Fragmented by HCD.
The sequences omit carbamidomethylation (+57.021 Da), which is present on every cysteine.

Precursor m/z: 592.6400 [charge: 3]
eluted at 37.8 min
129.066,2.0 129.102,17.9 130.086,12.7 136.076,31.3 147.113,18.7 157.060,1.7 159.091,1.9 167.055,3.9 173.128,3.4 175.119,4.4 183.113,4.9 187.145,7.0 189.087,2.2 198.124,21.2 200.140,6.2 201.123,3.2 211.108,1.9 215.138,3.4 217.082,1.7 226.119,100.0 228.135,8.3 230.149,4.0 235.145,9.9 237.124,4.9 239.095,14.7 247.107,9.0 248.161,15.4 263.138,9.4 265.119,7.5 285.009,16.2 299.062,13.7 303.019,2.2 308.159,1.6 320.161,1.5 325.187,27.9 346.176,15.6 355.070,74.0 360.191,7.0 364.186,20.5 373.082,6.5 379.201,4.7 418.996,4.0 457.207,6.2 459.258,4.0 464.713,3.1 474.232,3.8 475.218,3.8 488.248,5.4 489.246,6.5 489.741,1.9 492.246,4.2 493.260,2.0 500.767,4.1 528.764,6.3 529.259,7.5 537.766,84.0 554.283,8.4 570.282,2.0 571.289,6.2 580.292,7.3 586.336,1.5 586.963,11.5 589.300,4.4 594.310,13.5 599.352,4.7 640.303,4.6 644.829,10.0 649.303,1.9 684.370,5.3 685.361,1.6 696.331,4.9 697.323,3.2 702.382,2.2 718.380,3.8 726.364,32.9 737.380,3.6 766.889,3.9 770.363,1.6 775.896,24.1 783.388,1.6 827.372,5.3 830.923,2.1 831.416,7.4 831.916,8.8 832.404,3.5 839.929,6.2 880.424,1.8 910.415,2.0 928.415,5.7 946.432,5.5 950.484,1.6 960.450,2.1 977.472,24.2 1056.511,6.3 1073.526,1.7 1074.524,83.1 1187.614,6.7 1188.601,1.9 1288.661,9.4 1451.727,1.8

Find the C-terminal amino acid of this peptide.
Lysine, K.

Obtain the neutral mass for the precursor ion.
1774.898 Da, obtained as 3 × (m/z − 1.00728).

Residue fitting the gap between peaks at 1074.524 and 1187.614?
Peak-to-peak difference 113.090; matches leucine or isoleucine (L/I), residue mass 113.084.

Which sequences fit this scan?
PQVYTLPPSREEMTK 0.99

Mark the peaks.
[(147.113, "y1"), (248.161, "y2"), (379.201, "y3"), (880.424, "y7"), (977.472, "y8"), (1074.524, "y9"), (537.766, "y9^2+"), (1187.614, "y10"), (594.310, "y10^2+"), (1288.661, "y11"), (644.829, "y11^2+"), (1451.727, "y12"), (726.364, "y12^2+"), (775.896, "y13^2+"), (839.929, "y14^2+"), (226.119, "b2"), (325.187, "b3"), (488.248, "b4"), (589.300, "b5"), (702.382, "b6"), (129.102, "y1-18"), (130.086, "y1-17"), (230.149, "y2-18"), (960.450, "y8-17"), (1056.511, "y9-18"), (528.764, "y9-18^2+"), (766.889, "y13-18^2+"), (830.923, "y14-18^2+"), (831.416, "y14-17^2+"), (308.159, "b3-17"), (571.289, "b5-18"), (684.370, "b6-18"), (685.361, "b6-17"), (198.124, "a2"), (586.963, "precursor-17^3+"), (187.145, "int TL-28"), (200.140, "int QV-28"), (215.138, "int TL"), (228.135, "int QV"), (235.145, "int VY-28"), (237.124, "int YT-28"), (247.107, "int YT-18"), (263.138, "int VY"), (265.119, "int YT"), (346.176, "int VYT-18"), (364.186, "int VYT"), (492.246, "int QVYT"), (696.331, "int PPSREE"), (136.076, "imm Y"), (831.916, "y14-17^2+ iso1")]

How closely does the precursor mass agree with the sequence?
A theoretical m/z of 592.6381 puts the error at +3.3 ppm.

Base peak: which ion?
m/z 226.119, ion b2, the first 2 residues (PQ), charge 1+.

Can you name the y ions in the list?
y1, y2, y3, y7, y8, y9, y10, y11, y12, y13 and y14.